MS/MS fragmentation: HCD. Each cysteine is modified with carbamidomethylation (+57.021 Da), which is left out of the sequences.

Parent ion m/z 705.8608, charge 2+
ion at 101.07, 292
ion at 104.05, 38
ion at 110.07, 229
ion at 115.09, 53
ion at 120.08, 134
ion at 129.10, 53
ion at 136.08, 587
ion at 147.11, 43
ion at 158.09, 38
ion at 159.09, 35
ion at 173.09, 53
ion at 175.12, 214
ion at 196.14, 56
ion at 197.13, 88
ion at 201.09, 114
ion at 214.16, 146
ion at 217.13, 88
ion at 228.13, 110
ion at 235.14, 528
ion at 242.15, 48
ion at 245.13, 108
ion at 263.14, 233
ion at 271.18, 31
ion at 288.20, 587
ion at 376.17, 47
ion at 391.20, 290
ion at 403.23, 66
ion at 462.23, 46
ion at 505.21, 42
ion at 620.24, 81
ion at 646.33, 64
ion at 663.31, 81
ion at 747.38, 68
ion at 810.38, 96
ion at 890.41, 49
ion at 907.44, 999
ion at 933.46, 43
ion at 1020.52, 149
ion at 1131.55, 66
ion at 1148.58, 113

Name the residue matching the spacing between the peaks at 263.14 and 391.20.
The distance between the peaks is 128.06, which fits the residue mass of glutamine (Q), 128.06.

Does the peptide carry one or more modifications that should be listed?
Nope.

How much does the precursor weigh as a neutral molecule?
That works out to 1409.707 Da: (m/z − 1.00728) × 2.

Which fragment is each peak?
175.12 -> y1 | 288.20 -> y2 | 403.23 -> y3 | 663.31 -> y5 | 810.38 -> y6 | 907.44 -> y7 | 1020.52 -> y8 | 1148.58 -> y9 | 263.14 -> b2 | 391.20 -> b3 | 158.09 -> y1-NH3 | 271.18 -> y2-NH3 | 890.41 -> y7-NH3 | 1131.55 -> y9-NH3 | 245.13 -> b2-H2O | 235.14 -> a2 | 214.16 -> QL-CO internal | 228.13 -> VQ internal | 242.15 -> QL internal | 376.17 -> PFM internal | 505.21 -> PFME internal | 620.24 -> PFMED internal | 101.07 -> immonium Q | 104.05 -> immonium M | 120.08 -> immonium F | 136.08 -> immonium Y

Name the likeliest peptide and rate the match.
YVQLPFMEDLR
Match confidence: firm, 99%